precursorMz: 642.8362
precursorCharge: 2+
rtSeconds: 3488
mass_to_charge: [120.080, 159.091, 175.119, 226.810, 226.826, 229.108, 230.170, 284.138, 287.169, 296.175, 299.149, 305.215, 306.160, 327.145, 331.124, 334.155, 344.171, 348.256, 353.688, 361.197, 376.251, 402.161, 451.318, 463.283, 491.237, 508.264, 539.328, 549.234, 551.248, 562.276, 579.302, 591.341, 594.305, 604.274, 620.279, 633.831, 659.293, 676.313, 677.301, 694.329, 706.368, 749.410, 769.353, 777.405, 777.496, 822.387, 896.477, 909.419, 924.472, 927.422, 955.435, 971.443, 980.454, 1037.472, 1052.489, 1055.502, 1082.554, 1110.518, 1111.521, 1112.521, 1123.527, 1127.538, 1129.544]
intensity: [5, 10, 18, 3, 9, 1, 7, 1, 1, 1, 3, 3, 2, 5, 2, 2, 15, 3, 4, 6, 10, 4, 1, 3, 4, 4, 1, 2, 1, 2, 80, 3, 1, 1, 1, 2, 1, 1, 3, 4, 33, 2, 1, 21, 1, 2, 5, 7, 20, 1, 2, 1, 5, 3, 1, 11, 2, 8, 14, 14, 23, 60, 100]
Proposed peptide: (tmtpro)-ASQDAFWR - 0.99
Formula: C52[13C]7H86N14[15N]2O16
Calculated mass: 1283.6583 Da
Cleavages seen: 7 of 7
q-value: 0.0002
What each peak is:
120.080  imm(F)
159.091  imm(W)
175.119  y1
305.215  whole tag
306.160  internal-FW-CO
331.124  internal-SQD
334.155  internal-FW
344.171  y2-NH3
348.256  a1
361.197  y2
376.251  b1
402.161  internal-SQDA
463.283  b2
491.237  y3-NH3
508.264  y3
562.276  y4-NH3
579.302  y4
591.341  b3
633.831  parent-H2O++
676.313  y5-H2O
677.301  y5-NH3
694.329  y5
706.368  b4
749.410  a5
777.405  b5
822.387  y6
896.477  a6
909.419  y7
924.472  b6

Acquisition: Protease for the digest: trypsin. The data come from Orbitrap Fusion Lumos.